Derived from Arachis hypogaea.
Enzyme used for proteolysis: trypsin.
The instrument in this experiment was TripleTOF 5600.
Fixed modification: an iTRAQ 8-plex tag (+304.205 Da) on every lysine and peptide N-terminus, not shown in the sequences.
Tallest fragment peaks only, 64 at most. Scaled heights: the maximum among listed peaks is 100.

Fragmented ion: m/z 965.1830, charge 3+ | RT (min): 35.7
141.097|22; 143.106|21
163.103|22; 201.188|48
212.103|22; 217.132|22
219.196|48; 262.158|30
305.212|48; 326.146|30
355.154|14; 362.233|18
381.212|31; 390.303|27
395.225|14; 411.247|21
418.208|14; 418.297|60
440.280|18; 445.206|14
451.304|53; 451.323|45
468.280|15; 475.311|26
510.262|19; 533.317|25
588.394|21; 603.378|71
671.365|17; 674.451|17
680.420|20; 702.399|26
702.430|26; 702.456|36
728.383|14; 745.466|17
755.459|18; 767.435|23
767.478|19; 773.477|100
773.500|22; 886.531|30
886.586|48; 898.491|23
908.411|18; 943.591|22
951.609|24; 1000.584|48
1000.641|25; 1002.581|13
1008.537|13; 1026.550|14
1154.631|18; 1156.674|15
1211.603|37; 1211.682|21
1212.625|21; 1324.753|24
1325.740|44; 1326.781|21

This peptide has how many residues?
The peptide is 23 residues long.

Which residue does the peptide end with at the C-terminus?
K, that is, lysine.

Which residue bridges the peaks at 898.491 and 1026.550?
The gap amounts to 128.059; the matching residue is glutamine (Q) at residue mass 128.059.

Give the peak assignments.
m/z 773.477: b5
m/z 603.378: b3
m/z 418.297: b1
m/z 305.212: cleaved tag
m/z 1000.584: b8
m/z 451.323: y1
m/z 1325.740: b12
m/z 702.456: b4
m/z 326.146: internal-PGGN
m/z 390.303: a1
m/z 475.311: b2
m/z 898.491: y5
m/z 212.103: internal-GGP
m/z 943.591: b7
m/z 1211.682: b11
m/z 680.420: y3
m/z 1154.631: y7
m/z 755.459: b5-H2O
m/z 674.451: a4
m/z 1026.550: y6
m/z 1008.537: y6-H2O

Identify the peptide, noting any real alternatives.
#1 IGQVAIGGPGGNPFLGQQMSTQK, probability 0.99

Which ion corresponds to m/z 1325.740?
The peak at m/z 1325.740 comes from b12, that is, the first 12 residues (IGQVAIGGPGGN), charge 1+.

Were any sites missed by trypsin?
No.

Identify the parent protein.
Uncharacterized protein (Ahy_B06g079784, A0A444YG83), residues 1953 to 1975; the same sequence is also encoded elsewhere (other genes: 1).